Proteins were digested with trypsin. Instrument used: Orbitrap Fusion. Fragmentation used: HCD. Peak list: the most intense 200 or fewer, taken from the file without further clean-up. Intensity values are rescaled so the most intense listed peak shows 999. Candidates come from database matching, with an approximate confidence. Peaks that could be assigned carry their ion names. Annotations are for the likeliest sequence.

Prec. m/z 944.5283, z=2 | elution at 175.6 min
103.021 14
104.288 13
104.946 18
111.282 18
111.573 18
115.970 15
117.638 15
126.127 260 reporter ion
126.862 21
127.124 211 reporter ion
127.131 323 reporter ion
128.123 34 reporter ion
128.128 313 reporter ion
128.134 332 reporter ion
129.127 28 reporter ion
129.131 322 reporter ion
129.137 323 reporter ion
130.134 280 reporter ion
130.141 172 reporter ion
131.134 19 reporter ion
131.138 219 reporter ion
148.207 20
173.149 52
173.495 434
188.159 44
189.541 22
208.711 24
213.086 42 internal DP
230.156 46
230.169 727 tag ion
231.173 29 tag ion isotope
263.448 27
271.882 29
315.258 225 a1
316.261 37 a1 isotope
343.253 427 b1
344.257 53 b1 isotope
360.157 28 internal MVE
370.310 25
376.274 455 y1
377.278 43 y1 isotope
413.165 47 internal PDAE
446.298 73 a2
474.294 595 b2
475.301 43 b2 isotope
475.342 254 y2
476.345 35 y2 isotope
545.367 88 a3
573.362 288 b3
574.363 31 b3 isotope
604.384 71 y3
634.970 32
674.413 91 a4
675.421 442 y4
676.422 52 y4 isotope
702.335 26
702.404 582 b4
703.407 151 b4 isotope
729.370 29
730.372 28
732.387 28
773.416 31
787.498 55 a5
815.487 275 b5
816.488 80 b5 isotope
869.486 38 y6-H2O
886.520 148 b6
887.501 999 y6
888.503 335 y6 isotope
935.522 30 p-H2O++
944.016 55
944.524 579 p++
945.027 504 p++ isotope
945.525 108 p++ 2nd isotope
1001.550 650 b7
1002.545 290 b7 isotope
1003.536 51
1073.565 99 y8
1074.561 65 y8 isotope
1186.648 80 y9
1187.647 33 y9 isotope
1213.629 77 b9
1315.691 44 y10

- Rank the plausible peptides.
  [TMT6plex]-LMVELADPDAEVK[TMT6plex] - 0.99

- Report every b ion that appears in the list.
  b1, b2, b3, b4, b5, b6, b7 and b9.

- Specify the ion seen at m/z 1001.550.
  The identity of the m/z 1001.550 peak is b7: the first 7 residues (LMVELAD), charge 1+.